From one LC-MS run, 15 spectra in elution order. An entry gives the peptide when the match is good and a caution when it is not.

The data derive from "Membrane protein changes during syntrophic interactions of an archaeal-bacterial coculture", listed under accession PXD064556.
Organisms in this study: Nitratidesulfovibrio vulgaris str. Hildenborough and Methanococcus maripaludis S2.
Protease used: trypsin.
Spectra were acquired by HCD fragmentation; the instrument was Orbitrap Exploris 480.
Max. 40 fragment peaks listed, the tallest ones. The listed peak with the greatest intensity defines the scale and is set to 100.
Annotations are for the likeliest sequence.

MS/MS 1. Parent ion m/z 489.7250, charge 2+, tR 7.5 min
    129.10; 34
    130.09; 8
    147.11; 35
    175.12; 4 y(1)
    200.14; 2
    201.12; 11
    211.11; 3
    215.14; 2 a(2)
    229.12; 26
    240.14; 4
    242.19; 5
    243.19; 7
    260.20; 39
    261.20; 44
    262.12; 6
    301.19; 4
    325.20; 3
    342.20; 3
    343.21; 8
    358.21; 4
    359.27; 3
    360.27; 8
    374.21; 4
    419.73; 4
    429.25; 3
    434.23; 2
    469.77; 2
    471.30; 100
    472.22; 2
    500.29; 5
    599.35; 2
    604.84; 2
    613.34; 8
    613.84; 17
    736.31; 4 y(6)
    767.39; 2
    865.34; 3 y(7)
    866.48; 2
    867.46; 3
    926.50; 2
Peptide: IEDTDTER
Certainty: 0.90
Mods: none
Formula: C38H63N11O19
Monoisotopic mass: 977.4302 Da
Matched intensity: 3%
Bonds covered: 3 of 7
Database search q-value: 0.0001
Order taken from the database: D3-E7

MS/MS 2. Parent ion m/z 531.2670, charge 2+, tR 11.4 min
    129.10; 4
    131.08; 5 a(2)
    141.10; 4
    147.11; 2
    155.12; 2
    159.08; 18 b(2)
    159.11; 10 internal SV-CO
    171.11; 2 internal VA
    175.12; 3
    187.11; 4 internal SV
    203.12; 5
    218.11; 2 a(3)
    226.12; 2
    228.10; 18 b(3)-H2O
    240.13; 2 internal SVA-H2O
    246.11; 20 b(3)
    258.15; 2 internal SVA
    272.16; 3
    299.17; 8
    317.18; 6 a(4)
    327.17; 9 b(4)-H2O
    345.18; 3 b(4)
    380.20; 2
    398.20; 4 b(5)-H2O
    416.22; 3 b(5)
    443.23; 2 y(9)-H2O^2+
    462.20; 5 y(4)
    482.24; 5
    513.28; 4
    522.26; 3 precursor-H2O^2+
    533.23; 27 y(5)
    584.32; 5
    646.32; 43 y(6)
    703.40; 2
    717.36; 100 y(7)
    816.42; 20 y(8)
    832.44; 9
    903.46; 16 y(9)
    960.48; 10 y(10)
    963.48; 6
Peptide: TGSVALARGDD
Certainty: 0.99
Mods: none
Formula: C42H72N14O18
Monoisotopic mass: 1060.5149 Da
Matched intensity: 84%
Bonds covered: 7 of 10
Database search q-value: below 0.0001
Order taken from the database: R8-D11

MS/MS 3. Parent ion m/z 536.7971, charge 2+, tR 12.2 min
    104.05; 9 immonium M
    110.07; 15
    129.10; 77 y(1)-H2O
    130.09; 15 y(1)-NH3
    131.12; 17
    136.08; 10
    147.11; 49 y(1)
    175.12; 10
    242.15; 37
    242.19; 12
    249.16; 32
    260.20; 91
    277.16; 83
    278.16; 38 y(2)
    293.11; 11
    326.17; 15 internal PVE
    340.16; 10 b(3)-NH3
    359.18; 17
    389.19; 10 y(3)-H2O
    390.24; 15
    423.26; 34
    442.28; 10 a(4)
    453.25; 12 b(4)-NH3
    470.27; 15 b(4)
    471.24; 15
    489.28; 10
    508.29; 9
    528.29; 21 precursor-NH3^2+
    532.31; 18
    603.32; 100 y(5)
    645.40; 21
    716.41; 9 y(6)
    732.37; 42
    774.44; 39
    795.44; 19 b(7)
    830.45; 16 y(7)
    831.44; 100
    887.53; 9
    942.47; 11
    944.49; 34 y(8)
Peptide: KNNIPVEMK
Certainty: 0.99
Mods: none
Formula: C46H81N13O14S
Monoisotopic mass: 1071.5747 Da
Matched intensity: 41%
Bonds covered: 6 of 8
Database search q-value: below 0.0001
Order taken from the database: P5-E7

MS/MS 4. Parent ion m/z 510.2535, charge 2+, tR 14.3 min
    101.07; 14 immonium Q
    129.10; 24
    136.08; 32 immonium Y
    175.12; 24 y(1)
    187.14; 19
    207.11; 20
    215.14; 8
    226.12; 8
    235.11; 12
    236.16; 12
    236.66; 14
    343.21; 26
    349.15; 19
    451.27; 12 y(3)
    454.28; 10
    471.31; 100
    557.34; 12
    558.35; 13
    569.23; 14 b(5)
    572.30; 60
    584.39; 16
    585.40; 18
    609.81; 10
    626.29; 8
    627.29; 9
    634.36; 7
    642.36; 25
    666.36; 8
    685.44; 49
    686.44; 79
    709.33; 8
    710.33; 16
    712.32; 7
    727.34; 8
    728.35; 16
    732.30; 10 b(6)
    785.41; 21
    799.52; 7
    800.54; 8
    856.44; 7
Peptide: [-17.0265]-QGREDYIR
Certainty: 0.90
Mods: cyclisation to pyroglutamate on the N-terminus
Formula: C43H66N14O15
Monoisotopic mass: 1018.4832 Da
Matched intensity: 13%
Bonds covered: 3 of 7
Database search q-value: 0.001
Order taken from the database: Q1-D5
Probable second peptide in the scan: NPQTGQTITIPARK (3+, m/z 508.96): y(4) 471.31, b(6) 626.29, y(6) 685.44, b(7) 727.34

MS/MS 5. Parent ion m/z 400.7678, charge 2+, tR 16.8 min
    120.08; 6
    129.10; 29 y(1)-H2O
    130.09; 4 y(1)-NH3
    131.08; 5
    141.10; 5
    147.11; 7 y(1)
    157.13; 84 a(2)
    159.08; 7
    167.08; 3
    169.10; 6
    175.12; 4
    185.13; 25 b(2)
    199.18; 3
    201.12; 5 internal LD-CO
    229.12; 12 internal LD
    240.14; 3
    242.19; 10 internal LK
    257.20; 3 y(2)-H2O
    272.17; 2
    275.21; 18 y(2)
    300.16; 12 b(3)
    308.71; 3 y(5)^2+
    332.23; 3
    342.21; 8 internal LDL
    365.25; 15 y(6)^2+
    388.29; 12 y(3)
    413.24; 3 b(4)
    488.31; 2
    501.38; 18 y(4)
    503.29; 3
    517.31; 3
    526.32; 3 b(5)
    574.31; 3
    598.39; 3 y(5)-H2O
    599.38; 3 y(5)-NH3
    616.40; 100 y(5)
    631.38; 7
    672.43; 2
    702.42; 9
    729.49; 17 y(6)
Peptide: ALDLLKK
Certainty: 0.99
Mods: none
Formula: C37H69N9O10
Monoisotopic mass: 799.5167 Da
Matched intensity: 84%
Bonds covered: 6 of 6
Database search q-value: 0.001
Order taken from the database: none

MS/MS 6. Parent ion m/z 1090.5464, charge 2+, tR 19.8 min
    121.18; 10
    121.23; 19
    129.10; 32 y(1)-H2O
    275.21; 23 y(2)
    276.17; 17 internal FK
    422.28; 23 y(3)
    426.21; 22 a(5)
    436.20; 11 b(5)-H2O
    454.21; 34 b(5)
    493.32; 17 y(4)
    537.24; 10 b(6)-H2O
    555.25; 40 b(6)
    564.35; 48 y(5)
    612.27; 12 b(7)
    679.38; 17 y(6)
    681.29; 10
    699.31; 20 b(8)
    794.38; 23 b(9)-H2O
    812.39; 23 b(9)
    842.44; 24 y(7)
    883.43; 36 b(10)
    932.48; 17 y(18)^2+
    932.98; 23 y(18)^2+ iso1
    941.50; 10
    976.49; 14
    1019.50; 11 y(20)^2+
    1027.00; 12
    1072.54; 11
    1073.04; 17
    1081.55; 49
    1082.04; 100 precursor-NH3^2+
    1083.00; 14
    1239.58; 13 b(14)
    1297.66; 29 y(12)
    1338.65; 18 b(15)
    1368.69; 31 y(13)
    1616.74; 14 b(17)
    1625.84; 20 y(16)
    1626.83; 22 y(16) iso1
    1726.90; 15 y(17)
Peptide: AASSHTGSLAGNNAVYDAAFKK
Certainty: 0.99
Mods: none
Formula: C94H146N28O32
Monoisotopic mass: 2179.0658 Da
Matched intensity: 82%
Bonds covered: 15 of 21
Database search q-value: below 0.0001
Order taken from the database: G11-A14

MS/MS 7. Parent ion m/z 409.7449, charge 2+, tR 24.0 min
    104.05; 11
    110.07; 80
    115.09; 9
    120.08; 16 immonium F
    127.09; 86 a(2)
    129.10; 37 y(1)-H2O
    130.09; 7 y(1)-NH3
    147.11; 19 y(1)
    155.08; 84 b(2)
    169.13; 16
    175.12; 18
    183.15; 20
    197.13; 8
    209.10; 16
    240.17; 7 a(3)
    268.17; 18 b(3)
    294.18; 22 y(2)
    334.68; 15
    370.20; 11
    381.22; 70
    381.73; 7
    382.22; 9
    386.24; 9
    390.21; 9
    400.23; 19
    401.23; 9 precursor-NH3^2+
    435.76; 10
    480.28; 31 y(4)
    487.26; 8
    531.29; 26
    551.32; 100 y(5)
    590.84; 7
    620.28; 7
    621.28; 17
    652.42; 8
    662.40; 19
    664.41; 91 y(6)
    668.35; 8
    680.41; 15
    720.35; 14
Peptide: GPLAVSFK
Certainty: 0.99
Mods: none
Formula: C39H63N9O10
Monoisotopic mass: 817.4698 Da
Matched intensity: 53%
Bonds covered: 5 of 7
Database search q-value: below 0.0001
Order taken from the database: G1-P2, V5-S6

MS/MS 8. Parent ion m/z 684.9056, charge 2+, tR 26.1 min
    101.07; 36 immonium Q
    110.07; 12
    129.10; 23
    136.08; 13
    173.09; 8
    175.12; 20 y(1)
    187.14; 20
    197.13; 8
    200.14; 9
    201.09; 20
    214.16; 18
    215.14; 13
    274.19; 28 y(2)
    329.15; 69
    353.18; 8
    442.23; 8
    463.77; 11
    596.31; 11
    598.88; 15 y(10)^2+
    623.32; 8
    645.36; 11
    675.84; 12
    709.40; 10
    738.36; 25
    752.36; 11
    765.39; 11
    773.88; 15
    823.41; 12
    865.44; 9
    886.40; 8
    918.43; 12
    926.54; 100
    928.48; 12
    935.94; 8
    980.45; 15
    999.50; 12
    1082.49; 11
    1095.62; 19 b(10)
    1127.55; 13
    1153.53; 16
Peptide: GDRVQAIIIEVR
Certainty: 0.90
Mods: none
Formula: C59H105N19O18
Monoisotopic mass: 1367.7885 Da
Matched intensity: 17%
Bonds covered: 3 of 11
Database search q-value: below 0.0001
Order taken from the database: G1-D2, R3-E10

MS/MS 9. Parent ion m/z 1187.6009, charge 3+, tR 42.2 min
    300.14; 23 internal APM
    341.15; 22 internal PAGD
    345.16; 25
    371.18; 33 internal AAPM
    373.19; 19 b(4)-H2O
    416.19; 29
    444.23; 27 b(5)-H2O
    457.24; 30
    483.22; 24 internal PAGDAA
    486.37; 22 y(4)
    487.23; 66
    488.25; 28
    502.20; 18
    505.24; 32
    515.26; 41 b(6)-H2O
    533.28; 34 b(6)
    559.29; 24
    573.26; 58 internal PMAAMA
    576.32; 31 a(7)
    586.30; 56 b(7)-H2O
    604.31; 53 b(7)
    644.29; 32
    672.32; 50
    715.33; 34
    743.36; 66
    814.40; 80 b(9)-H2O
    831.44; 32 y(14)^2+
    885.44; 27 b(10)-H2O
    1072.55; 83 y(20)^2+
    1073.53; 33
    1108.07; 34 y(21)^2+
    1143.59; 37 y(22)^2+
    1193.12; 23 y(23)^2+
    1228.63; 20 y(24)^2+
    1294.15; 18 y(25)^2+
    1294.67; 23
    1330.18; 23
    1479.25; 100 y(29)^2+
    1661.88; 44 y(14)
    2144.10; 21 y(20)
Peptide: FGVSAAAPMAAMAVAAPAGDAAPAEEEKTEFDIILK
Certainty: 0.90
Mods: none
Formula: C158H250N38O51S2
Monoisotopic mass: 3559.7579 Da
Matched intensity: 65%
Bonds covered: 10 of 35
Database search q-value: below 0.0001
Order taken from the database: F1-A6, P8-A11, P17-A22, P23-D32, I33-K36

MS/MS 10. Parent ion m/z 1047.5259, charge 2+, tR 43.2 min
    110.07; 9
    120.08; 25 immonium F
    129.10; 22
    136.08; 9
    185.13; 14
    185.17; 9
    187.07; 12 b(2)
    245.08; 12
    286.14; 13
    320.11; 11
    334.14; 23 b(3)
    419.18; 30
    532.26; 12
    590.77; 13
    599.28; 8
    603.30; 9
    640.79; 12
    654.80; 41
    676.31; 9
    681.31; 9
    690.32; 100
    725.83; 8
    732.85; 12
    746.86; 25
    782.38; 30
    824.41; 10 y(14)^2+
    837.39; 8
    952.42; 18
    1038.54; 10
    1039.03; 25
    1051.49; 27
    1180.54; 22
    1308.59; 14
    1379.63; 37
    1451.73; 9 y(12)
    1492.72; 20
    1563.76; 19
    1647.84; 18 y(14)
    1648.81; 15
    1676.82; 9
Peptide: ADFIPVSSEEVFDIQELR
Certainty: 0.60
Probable second peptide in the scan: GLVHEDWDVEQAIAIVGED (2+, m/z 1048.01): y(3) 320.11, y(4) 419.18, y(5) 532.26, y(6) 603.30, b(7) 837.39, b(8) 952.42, b(9) 1051.49, b(11) 1308.59, b(12) 1379.63, b(15) 1676.82

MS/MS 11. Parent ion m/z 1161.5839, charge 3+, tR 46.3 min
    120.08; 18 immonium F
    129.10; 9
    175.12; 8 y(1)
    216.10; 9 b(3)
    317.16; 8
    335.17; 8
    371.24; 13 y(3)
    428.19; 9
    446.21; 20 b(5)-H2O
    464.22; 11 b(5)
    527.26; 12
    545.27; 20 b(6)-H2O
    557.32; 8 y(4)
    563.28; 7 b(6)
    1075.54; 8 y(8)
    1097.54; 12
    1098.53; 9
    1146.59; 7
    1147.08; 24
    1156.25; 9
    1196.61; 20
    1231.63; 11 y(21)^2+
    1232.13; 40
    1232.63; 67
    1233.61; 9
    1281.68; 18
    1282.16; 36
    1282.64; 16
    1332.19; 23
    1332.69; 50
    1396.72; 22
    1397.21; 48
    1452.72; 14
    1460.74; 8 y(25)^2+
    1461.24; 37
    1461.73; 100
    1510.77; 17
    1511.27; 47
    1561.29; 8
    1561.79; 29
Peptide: AGSFTVEETVAVVETAEGEKEIMMMQKWPVR
Certainty: 0.90
Mods: none
Formula: C152H244N38O49S3
Monoisotopic mass: 3481.6931 Da
Matched intensity: 17%
Bonds covered: 8 of 30
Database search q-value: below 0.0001
Order taken from the database: A1-S3, F4-T5, E7-V10, A11-M23, M24-K27, P29-V30

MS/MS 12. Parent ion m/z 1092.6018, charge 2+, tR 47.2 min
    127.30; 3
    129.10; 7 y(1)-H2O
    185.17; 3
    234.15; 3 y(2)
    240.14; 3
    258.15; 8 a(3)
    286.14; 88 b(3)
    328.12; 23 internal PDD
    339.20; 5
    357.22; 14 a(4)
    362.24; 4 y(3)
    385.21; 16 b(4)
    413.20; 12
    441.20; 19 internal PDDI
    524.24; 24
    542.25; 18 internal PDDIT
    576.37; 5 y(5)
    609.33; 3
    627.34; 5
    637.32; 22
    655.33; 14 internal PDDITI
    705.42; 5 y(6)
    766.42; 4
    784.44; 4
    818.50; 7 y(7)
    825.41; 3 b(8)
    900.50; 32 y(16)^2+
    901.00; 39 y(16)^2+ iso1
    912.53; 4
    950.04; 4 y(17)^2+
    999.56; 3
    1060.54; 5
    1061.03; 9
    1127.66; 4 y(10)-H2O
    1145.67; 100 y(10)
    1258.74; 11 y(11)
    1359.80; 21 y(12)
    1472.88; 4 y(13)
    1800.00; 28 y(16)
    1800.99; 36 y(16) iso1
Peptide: GDLVPDDITIPMVLETLKSK
Certainty: 0.99
Mods: none
Formula: C97H166N22O32S
Monoisotopic mass: 2183.1759 Da
Matched intensity: 82%
Bonds covered: 11 of 19
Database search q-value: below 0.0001
Order taken from the database: G1-L3, P5-D7, P11-V13, T16-L17, S19-K20

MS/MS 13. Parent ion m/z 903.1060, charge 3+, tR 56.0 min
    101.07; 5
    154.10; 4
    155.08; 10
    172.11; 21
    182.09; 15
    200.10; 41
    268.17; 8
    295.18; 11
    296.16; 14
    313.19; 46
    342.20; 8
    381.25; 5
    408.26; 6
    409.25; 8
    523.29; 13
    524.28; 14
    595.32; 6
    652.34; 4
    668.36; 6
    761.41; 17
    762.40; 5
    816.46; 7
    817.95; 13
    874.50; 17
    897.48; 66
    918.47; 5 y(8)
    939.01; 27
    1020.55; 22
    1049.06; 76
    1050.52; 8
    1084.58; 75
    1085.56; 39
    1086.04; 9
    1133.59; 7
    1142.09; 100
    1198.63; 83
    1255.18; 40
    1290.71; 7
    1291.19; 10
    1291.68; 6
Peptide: IMLFDEPTSALDPEMVGEVLDVMR
Certainty: 0.60

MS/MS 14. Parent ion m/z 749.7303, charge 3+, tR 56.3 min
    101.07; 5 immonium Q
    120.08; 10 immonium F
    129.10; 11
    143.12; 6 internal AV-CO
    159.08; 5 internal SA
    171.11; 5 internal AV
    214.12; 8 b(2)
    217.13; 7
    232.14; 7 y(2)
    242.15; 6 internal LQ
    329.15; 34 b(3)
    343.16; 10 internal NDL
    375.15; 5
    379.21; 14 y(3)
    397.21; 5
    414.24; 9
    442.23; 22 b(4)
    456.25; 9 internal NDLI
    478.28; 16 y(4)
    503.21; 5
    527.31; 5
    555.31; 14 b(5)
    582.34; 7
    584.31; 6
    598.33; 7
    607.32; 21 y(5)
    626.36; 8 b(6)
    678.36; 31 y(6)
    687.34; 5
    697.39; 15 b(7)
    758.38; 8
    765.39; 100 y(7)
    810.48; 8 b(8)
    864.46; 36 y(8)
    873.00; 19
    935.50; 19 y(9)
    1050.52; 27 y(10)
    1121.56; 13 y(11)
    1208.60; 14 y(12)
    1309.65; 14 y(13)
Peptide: VNDLIAALQTSADAVSAEVFGR
Certainty: 0.99
Mods: none
Formula: C97H159N27O34
Monoisotopic mass: 2246.1543 Da
Matched intensity: 83%
Bonds covered: 19 of 21
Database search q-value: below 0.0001
Order taken from the database: V1-N2, G21-R22

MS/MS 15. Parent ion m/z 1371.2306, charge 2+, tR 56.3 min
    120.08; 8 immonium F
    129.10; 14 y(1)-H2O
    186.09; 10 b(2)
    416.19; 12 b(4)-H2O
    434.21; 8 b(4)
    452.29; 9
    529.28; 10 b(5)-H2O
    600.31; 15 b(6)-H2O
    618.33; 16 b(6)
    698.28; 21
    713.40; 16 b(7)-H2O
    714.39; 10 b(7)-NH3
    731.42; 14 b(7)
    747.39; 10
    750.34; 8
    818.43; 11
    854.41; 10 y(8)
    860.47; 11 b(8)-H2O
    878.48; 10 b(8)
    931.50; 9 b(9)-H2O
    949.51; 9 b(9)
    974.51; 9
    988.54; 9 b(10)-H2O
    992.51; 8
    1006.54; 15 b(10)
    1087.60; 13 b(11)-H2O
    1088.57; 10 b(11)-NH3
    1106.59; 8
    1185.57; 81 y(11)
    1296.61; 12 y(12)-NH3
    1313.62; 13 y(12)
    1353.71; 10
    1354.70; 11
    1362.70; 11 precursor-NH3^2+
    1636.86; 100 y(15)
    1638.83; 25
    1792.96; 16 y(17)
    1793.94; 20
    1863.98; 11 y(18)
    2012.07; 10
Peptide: GQFTIALFAGVPLLQPSFTEMFAGAK
Certainty: 0.90
Mods: none
Formula: C130H197N29O34S
Monoisotopic mass: 2740.4298 Da
Matched intensity: 75%
Bonds covered: 11 of 25
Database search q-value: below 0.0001
Order taken from the database: G1-Q2, F3-T4, I5-A6, P12-L14, P16-F18, T19-K26